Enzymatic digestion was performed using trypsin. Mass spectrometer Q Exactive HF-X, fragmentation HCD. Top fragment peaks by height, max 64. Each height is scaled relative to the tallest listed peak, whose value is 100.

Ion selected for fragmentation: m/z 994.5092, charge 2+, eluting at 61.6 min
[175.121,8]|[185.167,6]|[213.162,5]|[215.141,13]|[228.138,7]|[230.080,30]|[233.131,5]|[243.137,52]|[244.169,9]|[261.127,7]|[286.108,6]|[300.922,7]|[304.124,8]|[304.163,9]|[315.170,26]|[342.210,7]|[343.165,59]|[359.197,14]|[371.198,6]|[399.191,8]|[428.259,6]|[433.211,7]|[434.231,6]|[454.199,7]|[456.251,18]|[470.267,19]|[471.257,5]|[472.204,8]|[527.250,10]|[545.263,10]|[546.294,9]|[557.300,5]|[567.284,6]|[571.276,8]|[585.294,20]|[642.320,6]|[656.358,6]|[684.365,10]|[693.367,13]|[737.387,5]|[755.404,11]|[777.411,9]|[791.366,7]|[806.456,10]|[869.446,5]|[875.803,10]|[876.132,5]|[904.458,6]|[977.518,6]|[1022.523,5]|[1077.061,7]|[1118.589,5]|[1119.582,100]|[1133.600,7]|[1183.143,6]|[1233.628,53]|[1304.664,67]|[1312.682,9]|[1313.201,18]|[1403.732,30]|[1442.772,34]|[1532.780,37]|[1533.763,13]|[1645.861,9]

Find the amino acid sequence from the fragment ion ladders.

The precursor appears at m/z 994.5092 with charge 2+; its neutral mass is 1987.004 Da.

y series (read from the C-terminus; start 19.018, water plus a proton):
y1 175.121: +156.103 = R
y2 304.163: +129.042 = E
y3 433.211: +129.048 = E
y4 546.294: +113.083 = L/I
y5 693.367: +147.073 = F
y6 806.456: +113.089 = L/I
y8 1022.523: +216.067 = possibly D + T, or E + S (order not shown)
y9 1119.582: +97.059 = P
y10 1233.628: +114.046 = N
y11 1304.664: +71.036 = A
y12 1403.732: +99.068 = V
y13 1532.780: +129.048 = E
y14 1645.861: +113.081 = L/I
How far from the last y ion to MH+? 342.15 = residues left unassigned

Reading from the N-terminal end, the b series starts at a proton (1.007):
b(n) 230.080: +229.073 = possibly D + N (order not shown)
b(n) 343.165: +113.085 = L/I
b(n) 456.251: +113.086 = L/I
b(n) 585.294: +129.043 = E
b(n) 684.365: +99.071 = V
b(n) 755.404: +71.039 = A
b(n) 869.446: +114.042 = N

That gives <229.073>LLEVANP<216.067>LFLEER; these steps do not settle the rest. Mass does not tell L from I, so L stands for either.

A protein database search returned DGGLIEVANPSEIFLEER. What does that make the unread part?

- DGG: calculated 229.070, observed 229.073
- SE: calculated 216.075, observed 216.067
The peptide's calculated mass is 1986.990 Da.

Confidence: 90%
Fragment matches: 175.121: y1 | 215.141: int. IE-CO | 228.138: int. GGL | 230.080: b3 | 243.137: int. IE | 304.163: y2 | 315.170: a4 | 343.165: b4 | 428.259: a5 | 433.211: y3 | 456.251: b5 | 546.294: y4 | 557.300: a6 | 567.284: b6-H2O | 585.294: b6 | 684.365: b7 | 693.367: y5 | 737.387: b8-H2O | 755.404: b8 | 806.456: y6 | 869.446: b9 | 1022.523: y8 | 1119.582: y9 | 1233.628: y10 | 1304.664: y11 | 1403.732: y12 | 1532.780: y13 | 1645.861: y14